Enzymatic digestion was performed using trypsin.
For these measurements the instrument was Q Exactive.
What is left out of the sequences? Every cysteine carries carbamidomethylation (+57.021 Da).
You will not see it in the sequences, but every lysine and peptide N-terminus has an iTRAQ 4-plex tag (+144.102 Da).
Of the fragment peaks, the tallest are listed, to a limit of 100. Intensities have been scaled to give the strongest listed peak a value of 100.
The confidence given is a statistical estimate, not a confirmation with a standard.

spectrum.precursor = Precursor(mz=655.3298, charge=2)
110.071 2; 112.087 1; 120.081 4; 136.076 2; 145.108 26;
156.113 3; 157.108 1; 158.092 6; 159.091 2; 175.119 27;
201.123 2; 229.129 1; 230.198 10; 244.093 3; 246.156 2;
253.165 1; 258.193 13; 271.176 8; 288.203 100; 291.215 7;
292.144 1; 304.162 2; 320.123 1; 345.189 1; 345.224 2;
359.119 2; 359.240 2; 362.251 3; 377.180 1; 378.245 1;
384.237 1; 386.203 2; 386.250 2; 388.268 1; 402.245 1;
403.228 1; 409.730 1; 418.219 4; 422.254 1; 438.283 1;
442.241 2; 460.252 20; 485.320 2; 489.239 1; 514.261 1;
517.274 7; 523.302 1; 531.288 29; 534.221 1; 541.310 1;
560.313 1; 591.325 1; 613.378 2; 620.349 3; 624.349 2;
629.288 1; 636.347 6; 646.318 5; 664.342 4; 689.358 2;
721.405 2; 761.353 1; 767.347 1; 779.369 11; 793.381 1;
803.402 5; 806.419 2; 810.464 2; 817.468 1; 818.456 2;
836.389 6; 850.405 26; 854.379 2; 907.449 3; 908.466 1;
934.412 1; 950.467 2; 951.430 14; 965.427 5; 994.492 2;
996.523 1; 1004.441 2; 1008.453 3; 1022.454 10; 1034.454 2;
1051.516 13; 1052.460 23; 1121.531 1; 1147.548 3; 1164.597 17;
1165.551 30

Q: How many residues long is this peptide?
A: Its length is 11 residues.

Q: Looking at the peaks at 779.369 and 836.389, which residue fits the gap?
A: Difference 57.020, in line with glycine (G) (residue mass 57.021).

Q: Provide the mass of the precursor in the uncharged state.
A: 1308.645 Da; that is (m/z − 1.00728) times 2.

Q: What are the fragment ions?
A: 175.119 (y(1) +R), 288.203 (y(2) +L), 403.228 (y(3) +D), 531.288 (y(5) +GA), 646.318 (y(6) +N(+0.98)), 793.381 (y(7) +F), 850.405 (y(8) +G), 965.427 (y(9) +D), 1052.460 (y(10) +S), 258.193 (b(1) +L), 345.224 (b(2) +S), 460.252 (b(3) +D), 517.274 (b(4) +G), 664.342 (b(5) +F), 779.369 (b(6) +N(+0.98)), 836.389 (b(7) +G), 1022.454 (b(9) +AD), 157.108 (y(1)-H2O), 158.092 (y(1)-NH3), 271.176 (y(2)-NH3), 386.203 (y(3)-NH3), 514.261 (y(5)-NH3), 629.288 (y(6)-NH3), 1034.454 (y(10)-H2O), 442.241 (b(3)-H2O), 761.353 (b(6)-H2O), 1004.441 (b(9)-H2O), 230.198 (a(1)), 636.347 (a(5)), 244.093 (int(N(+0.98)GA)), 320.123 (int(DGF)), 359.119 (int(N(+0.98)GAD)), 112.087 (imm. R-NH3), 120.081 (imm. F), 145.108 (whole tag)

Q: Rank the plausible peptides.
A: LSDGFN(+0.98)GADLR
Confidence: secure, 99%
Competing matches: none found

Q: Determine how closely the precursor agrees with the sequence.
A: Expected m/z 655.3289; deviation +1.4 ppm.

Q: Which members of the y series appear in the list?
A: y1, y2, y3, y5, y6, y7, y8, y9 and y10.

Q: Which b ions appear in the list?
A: b1, b2, b3, b4, b5, b6, b7 and b9.